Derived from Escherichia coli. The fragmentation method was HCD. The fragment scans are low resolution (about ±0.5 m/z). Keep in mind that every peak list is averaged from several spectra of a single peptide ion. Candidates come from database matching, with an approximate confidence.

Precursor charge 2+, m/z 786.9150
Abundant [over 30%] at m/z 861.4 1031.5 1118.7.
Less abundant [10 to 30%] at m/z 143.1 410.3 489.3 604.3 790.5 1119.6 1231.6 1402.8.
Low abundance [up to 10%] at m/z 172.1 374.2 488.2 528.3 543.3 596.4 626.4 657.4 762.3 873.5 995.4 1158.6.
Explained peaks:
mz,ion
374.2,y3+ +QVK
489.3,y4+ +D
604.3,y5+ +D
790.5,y7+ +SV
861.4,y8+ +A
488.2,y9++ +I
1031.5,y10+ +G
1118.7,y11+ +S
1231.6,y12+ +I
1402.8,y14+ +GN
143.1,a2+
1119.6,y11+ 13C
Putative peptide: AVGNISGIASVDDQVK (confident, 99%)
Chemical formula: C66H113N19O25
Bond coverage: 10 of 15
From protein: Potassium binding protein Kbp (kbp, P0ADE6)
Residues: 73-88